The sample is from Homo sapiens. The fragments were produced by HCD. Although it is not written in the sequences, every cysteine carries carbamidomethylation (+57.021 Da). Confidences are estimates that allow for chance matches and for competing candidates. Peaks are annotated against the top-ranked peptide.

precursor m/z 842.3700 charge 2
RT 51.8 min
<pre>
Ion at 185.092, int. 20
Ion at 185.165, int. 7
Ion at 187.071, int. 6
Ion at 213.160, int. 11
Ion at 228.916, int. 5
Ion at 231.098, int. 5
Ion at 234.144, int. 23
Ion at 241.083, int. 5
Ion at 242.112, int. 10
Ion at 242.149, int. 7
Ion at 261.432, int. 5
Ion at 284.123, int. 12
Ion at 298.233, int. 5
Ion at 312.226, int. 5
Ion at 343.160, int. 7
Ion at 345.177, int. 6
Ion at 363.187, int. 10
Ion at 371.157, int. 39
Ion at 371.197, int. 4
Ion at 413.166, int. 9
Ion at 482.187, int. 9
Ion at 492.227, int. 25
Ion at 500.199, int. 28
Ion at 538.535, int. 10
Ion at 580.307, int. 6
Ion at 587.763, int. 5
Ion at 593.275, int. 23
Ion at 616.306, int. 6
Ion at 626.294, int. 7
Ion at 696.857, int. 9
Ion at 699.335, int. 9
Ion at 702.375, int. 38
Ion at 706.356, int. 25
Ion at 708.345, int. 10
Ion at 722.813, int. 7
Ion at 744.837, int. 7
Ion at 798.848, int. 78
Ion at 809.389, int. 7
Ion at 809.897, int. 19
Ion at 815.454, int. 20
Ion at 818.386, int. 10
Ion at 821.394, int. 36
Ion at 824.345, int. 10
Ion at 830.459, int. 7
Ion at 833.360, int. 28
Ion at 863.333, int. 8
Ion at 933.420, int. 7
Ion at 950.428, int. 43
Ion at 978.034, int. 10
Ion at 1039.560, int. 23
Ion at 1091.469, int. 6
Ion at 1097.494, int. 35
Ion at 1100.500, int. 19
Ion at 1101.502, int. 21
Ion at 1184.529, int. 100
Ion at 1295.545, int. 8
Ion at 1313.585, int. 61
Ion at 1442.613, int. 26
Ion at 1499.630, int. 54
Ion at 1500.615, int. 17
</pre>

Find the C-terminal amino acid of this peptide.
Lysine, symbol K.

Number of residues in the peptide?
It has 15 residues.

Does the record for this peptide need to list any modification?
Negative.

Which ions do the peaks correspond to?
b2 (185.092); int GE (187.071); int TE (231.098); y2 (234.144); b3 (242.112); int PGE (284.123); a4 (343.160); y3-H2O (345.177); y3 (363.187); b4 (371.157); int PGEE (413.166); b5-H2O (482.187); y4 (492.227); b5 (500.199); y5 (593.275); y6 (706.356); y14(2+) (798.848); y7 (821.394); parent-H2O(2+) (833.360); b8 (863.333); y8-NH3 (933.420); y8 (950.428); b10 (1091.469); y9 (1097.494); y10 (1184.529); y11-H2O (1295.545); y11 (1313.585); y12 (1442.613); y13 (1499.630)

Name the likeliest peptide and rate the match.
* SPGEESFEDLTEESK, 0.99

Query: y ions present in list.
y2, y3, y4, y5, y6, y7, y8, y9, y10, y11, y12, y13 and y14.

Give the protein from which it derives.
Protein FAN (NSMAF, Q92636), residues 596 to 610.

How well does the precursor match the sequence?
Using the theoretical m/z of 842.3652, one obtains an error of +5.7 ppm.

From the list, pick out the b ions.
b2, b3, b4, b5, b8 and b10.